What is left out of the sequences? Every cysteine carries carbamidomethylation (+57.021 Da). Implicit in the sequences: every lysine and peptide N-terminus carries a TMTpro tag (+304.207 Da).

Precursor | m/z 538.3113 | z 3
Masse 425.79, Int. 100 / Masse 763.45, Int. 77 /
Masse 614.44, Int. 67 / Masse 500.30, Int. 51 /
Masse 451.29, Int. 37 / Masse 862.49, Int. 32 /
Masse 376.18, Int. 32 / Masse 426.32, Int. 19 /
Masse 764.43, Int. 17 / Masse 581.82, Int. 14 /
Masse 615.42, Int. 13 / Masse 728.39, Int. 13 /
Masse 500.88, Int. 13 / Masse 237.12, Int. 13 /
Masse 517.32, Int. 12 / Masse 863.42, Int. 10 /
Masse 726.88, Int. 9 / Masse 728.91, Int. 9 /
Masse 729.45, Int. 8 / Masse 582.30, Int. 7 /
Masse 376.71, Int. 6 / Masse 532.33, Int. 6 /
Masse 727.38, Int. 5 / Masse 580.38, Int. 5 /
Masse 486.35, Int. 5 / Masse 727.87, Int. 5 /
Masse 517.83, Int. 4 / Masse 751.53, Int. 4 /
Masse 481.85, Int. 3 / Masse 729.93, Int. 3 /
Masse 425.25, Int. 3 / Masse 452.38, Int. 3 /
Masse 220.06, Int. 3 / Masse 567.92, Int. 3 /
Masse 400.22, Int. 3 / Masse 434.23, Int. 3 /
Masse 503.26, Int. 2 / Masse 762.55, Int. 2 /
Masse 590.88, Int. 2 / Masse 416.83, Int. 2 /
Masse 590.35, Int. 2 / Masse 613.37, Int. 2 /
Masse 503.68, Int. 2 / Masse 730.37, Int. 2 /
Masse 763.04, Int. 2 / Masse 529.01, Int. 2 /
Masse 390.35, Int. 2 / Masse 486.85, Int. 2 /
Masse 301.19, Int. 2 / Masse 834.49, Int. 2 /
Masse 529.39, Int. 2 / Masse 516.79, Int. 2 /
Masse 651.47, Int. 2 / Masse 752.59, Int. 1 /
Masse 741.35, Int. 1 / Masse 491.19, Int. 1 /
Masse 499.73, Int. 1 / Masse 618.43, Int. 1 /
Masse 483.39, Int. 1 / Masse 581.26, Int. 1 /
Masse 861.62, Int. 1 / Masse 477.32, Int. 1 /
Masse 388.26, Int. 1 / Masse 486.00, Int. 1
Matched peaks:
y1 +K: 451.29
y2 +Y: 614.44
y3 +H: 751.53
y3 2+: 376.18
y4 2+ +V: 425.79
y7 2+ +TLD: 590.35
b1 +E: 434.23
b4 +TLD: 763.45
b5 +V: 862.49
b6 2+ +H: 500.30
b2-H2O: 517.32
y1 M+1: 452.38
y2 M+1: 615.42
y3 M+1: 752.59
b4 M+1: 764.43
b5 M+1: 863.42
Hits:
  ETLDVHYK (prob. 99%)
Chemical formula: C61[13C]14H119N13[15N]4O21
Theoretical neutral mass: 1611.9118 Da
Mass error: +0.2 ppm
Backbone bonds with an ion: 5 of 7
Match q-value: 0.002
From protein: UvrABC system protein A (uvrA, A0A291Q5X3)

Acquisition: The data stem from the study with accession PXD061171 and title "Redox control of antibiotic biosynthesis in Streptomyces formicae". This sample is of Streptomyces formicae origin. Sample conditions: material: whole-cell biomass; medium: SFM agar; time: 5 days growth. The proteins underwent trypsin digestion. Tandem mass spectra were obtained on Orbitrap Eclipse by means of CID fragmentation. Fragment m/z values are accurate only to about 0.5.